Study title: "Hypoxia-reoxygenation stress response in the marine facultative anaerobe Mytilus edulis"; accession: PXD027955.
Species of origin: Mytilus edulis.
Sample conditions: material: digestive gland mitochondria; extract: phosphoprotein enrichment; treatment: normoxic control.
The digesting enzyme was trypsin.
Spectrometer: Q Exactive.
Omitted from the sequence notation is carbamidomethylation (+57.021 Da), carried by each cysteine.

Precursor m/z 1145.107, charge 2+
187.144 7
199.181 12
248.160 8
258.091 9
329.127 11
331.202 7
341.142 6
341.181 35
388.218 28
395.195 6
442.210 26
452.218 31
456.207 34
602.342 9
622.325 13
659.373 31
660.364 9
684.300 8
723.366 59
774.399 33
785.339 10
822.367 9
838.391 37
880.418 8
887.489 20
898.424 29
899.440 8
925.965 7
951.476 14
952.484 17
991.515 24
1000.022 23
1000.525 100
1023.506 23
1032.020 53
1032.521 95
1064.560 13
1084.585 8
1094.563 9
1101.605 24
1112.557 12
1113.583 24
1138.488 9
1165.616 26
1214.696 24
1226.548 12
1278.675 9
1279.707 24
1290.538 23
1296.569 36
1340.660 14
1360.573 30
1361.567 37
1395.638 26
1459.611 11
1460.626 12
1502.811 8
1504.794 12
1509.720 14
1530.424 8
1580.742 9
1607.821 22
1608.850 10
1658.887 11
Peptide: IIPDKDNNTLTIIDTGIGM[Oxidation]TK, secure, 99%
Calculated mass: 2288.1934 Da
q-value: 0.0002
Protein match: HSP90A (MEDL_57432, A0A8S3UNI6)
Species: Mytilus edulis
Precursor neutral mass: 2288.199 Da
Assigned peaks:
  1032.521 y19++ isotope
  723.366 y7
  1032.020 y19++
  838.391 y8
  341.181 int. PDK
  456.207 int. PDKD
  774.399 y8-CH4SO
  452.218 y4
  659.373 y7-CH4SO
  388.218 y4-CH4SO
  1165.616 y11
  1101.605 y11-CH4SO
  1214.696 y12-CH4SO
  1000.022 y19-CH4SO++
  1023.506 y19-NH3++
  1607.821 y15
  952.484 y9 isotope
  951.476 y9
  1064.560 y10
  622.325 y6
  199.181 a2
  1278.675 y12
  248.160 y2
  925.965 y17++
  395.195 y3